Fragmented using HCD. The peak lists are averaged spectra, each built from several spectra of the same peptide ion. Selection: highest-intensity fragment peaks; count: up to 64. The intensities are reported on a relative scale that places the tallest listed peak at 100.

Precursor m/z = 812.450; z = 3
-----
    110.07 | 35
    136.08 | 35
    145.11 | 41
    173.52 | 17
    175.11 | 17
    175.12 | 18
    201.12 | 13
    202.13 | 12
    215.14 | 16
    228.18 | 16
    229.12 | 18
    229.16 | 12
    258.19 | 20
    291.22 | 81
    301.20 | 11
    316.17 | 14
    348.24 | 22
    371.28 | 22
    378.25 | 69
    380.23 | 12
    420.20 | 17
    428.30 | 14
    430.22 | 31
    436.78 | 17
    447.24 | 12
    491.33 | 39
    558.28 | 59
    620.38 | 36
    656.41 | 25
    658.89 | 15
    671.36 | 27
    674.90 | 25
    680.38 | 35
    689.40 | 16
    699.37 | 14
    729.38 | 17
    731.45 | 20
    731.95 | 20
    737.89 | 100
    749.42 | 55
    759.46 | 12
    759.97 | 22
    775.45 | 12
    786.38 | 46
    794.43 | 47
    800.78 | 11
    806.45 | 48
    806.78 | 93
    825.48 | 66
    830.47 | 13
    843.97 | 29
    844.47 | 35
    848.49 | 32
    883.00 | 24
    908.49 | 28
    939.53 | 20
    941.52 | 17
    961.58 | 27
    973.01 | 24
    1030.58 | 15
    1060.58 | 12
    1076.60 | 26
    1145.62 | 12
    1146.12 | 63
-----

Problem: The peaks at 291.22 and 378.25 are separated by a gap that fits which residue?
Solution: The difference is 87.03, which corresponds to serine (S), residue mass 87.03.

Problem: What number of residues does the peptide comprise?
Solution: A total of 18 residues.

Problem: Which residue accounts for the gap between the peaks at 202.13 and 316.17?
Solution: The two peaks differ by 114.04; this matches asparagine (N), residue mass 114.04.

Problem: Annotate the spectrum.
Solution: 291.22 y1 +K[iTRAQ4plex], 378.25 y2 +S, 491.33 y3 +L, 620.38 y4 +E, 749.42 y5 +E, 848.49 y6 +V, 961.58 y7 +L, 1076.60 y8 +D, 674.90 y9²⁺ +K[iTRAQ4plex], 731.45 y10²⁺ +L, 825.48 y12²⁺ +ST, 883.00 y13²⁺ +D, 939.53 y14²⁺ +I, 1060.58 y16²⁺ +NQ, 202.13 b1 +[iTRAQ4plex]-G, 316.17 b2 +N, 430.22 b3 +N, 558.28 b4 +Q, 671.36 b5 +I, 786.38 b6 +D, 680.38 b10²⁺, 737.89 b11²⁺ +D, 794.43 b12²⁺ +L, 843.97 b13²⁺ +V, 908.49 b14²⁺ +E, 973.01 b15²⁺ +E, 830.47 y6-H2O, 729.38 b11-NH3²⁺, 806.45 prec-H2O³⁺, 806.78 prec-NH3³⁺, 201.12 int LS, 215.14 int TL, 229.12 int ID, 145.11 cleaved tag, 731.95 y10²⁺ iso1, 844.47 b13²⁺ iso1

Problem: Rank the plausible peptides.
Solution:
- [iTRAQ4plex]-GNNQIDSTLK[iTRAQ4plex]DLVEELSK[iTRAQ4plex], probability 99%

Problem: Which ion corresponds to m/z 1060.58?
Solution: You are looking at y16²⁺ at m/z 1060.58, which corresponds to the last 16 residues (NQIDSTLKDLVEELSK), charge 2+.

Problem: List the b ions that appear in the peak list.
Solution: b1, b2, b3, b4, b5, b6, b10, b11, b12, b13, b14 and b15.

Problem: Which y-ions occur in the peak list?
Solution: y1, y2, y3, y4, y5, y6, y7, y8, y9, y10, y12, y13, y14 and y16.